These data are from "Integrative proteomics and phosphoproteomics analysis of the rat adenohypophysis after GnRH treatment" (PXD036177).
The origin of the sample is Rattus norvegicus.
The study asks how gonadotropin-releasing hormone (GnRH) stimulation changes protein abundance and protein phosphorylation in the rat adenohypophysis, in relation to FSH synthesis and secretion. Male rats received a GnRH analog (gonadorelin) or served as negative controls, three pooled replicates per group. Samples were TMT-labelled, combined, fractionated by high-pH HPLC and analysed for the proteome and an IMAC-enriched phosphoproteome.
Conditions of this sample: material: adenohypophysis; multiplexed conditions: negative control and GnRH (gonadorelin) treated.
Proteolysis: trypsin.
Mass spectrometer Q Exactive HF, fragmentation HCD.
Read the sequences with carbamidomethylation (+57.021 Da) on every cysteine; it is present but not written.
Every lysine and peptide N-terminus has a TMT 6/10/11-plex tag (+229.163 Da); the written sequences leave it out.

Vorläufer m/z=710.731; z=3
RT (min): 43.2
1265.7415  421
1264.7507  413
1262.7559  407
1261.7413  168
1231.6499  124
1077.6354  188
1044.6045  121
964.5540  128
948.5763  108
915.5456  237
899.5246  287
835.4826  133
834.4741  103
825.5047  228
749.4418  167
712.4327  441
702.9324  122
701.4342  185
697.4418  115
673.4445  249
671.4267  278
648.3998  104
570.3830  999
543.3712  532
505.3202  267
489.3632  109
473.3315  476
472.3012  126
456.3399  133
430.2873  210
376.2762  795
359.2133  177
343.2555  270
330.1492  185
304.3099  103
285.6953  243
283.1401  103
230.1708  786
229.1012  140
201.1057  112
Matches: {"ISLPGQM(+15.99)TGTPMTPPK": 0.99}
Modified residues: oxidation on M7 | Chemical formula: C88[13C]8H162N20[15N]2O27S2 | Source protein: Golgi reassembly stacking protein 2 (Gorasp2, A0A8I6A616) | Position in protein: 213-228 | Neutral mass: 2129.171 Da
Fragment assignments:
1265.7415  421 = none
1264.7507  413 = none
1262.7559  407 = none
1261.7413  168 = none
1231.6499  124 = b10
1077.6354  188 = none
1044.6045  121 = none
964.5540  128 = none
948.5763  108 = none
915.5456  237 = none
899.5246  287 = y6
835.4826  133 = none
834.4741  103 = none
825.5047  228 = b6
749.4418  167 = none
712.4327  441 = none
702.9324  122 = none
701.4342  185 = none
697.4418  115 = b5
673.4445  249 = none
671.4267  278 = y4
648.3998  104 = none
570.3830  999 = y3
543.3712  532 = b3
505.3202  267 = none
489.3632  109 = none
473.3315  476 = y2
472.3012  126 = none
456.3399  133 = none
430.2873  210 = b2
376.2762  795 = y1
359.2133  177 = none
343.2555  270 = b1
330.1492  185 = TPM internal
304.3099  103 = none
285.6953  243 = y3²⁺
283.1401  103 = PGQ internal
230.1708  786 = tag ion
229.1012  140 = PM internal
201.1057  112 = PM-CO internal